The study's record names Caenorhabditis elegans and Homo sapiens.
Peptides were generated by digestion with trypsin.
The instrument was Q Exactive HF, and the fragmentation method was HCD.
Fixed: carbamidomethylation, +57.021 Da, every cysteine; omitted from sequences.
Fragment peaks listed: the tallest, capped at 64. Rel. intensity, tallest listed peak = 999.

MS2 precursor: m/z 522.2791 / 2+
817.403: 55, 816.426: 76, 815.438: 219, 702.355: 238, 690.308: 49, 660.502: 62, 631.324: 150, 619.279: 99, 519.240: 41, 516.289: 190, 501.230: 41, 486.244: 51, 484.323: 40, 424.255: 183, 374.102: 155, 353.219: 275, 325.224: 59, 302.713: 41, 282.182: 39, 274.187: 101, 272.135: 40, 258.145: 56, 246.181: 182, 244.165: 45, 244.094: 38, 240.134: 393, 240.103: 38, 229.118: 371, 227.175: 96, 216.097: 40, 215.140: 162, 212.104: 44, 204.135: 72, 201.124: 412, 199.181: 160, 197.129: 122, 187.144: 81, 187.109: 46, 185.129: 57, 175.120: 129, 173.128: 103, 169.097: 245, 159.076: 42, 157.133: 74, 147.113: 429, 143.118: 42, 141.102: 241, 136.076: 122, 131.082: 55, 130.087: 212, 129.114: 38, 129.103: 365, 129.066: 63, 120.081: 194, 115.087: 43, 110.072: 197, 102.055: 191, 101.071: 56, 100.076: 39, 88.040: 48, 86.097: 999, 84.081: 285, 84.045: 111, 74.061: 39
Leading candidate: VEIADLNNR (prob. 0.99)
Elemental formula: C43H74N14O16
Monoisotopic mass: 1042.5407 Da
Error: +2.8 ppm
Intensity explained: 35%
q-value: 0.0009
Protein match: Intermediate filament protein ifd-2 (ifd-2, Q19782)
Organism: Caenorhabditis elegans
Observed mass: 1042.544 Da
Residues whose order the peaks leave open: V1-E2, L6-N8
Ions assigned: 86.097 = immonium L/I | 201.124 = a2 | 229.118 = b2 | 702.355 = y6 | 815.438 = y7 | 102.055 = immonium E | 516.289 = y4 | 631.324 = y5 | 175.120 = y1 | 84.045 = immonium E-H2O | 88.040 = immonium D | 272.135 = y2-NH3 | 129.114 = immonium R